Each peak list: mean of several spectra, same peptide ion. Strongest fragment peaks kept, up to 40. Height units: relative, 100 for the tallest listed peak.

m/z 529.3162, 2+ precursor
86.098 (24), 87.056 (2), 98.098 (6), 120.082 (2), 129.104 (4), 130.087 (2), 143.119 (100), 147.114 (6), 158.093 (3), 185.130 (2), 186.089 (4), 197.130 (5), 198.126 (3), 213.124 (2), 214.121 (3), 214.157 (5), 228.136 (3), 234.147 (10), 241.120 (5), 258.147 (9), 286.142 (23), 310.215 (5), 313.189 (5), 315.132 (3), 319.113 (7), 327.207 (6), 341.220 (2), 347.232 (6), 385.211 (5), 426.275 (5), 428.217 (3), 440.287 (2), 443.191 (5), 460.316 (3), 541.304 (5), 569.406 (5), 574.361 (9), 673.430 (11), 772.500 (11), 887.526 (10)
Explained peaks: 147.114: y1 +K | 234.147: y2 +S | 347.232: y3 +I | 460.316: y4 +L | 574.361: y5 +N | 673.430: y6 +V | 772.500: y7 +V | 887.526: y8 +D | 286.142: b2 +[+57.0215]-LD | 385.211: b3 +V | 129.104: y1-H2O | 130.087: y1-NH3 | 143.119: a1 | 258.147: a2 | 214.121: int VN | 228.136: int NL | 313.189: int VVN | 327.207: int VNL | 341.220: int NLI | 426.275: int VVNL | 428.217: int DVVN | 440.287: int VNLI | 86.098: Imm-L/I | 87.056: Imm-N
What it could be: {"[+57.0215]-LDVVNLISK": "98%"}
Modified residues: carbamidomethylation on the N-terminus | Formula: C47H84N12O15 | Calculated mass: 1056.6179 Da | Backbone bonds with an ion: 8 of 8 | Protein: Trehalose-6-phosphate hydrolase (treC, P28904) | Protein positions: 199-207 | Stretches of unproven order: none

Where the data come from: Material from Escherichia coli was analysed. The fragments were produced by HCD.